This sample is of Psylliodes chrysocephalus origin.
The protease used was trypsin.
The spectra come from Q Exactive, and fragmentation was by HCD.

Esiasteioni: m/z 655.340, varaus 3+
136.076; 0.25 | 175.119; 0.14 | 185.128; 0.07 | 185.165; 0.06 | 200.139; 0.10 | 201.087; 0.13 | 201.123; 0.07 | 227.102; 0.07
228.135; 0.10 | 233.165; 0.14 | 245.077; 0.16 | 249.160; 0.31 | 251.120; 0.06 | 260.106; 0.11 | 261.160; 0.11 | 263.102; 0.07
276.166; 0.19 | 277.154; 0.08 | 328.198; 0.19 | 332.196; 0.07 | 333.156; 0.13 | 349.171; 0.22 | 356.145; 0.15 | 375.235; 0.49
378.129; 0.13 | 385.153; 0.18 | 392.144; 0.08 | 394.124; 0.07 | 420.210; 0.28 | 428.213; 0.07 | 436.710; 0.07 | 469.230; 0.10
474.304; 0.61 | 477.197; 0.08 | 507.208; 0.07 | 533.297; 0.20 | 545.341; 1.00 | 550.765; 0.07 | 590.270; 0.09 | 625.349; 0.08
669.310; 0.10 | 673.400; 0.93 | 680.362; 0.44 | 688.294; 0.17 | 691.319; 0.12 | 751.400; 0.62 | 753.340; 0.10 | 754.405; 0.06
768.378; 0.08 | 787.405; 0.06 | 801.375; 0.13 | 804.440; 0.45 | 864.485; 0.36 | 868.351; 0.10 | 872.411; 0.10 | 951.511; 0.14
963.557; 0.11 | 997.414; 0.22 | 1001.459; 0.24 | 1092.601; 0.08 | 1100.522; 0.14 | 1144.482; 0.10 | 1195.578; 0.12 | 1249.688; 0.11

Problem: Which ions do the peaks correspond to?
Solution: 349.171 = y3, 420.210 = y4, 533.297 = y5, 680.362 = y6, 751.400 = y7, 864.485 = y8, 963.557 = y9, 1092.601 = y10, 333.156 = b3, 688.294 = b6, 801.375 = b7, 872.411 = b8, 1001.459 = b9, 1100.522 = b10, 332.196 = internal-IAF, 356.145 = internal-PEE, 469.230 = internal-PEEI, 669.310 = internal-PEEIAE

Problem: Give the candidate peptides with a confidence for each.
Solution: FGQPEEIAEVIAFLASDK, probability 99%